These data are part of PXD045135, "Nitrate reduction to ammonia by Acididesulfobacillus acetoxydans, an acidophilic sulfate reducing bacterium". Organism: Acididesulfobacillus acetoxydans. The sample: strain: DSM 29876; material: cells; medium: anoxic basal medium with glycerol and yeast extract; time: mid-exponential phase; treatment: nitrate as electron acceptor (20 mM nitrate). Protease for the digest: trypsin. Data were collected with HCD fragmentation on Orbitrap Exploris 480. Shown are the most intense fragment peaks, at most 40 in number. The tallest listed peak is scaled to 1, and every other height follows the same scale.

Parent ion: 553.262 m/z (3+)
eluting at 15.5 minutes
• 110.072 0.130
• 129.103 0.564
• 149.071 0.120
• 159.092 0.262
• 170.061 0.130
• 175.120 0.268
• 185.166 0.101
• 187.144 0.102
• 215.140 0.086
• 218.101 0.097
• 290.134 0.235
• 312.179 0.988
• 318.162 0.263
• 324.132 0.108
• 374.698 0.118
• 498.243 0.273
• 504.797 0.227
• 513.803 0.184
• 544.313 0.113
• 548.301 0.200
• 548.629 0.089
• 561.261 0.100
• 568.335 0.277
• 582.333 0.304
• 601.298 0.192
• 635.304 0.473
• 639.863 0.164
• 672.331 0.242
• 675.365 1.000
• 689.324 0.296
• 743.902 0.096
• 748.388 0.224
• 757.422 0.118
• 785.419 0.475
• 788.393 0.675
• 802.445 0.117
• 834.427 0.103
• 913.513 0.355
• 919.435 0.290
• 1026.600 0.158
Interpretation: (-17.03)-QAM(+15.99)AYM(+15.99)LDEDTVKK
How sure: 60%
Close rivals: nothing close
Neutral mass: 1656.764 Da
Peak annotations: 834.427 y7, 129.103 y1-H2O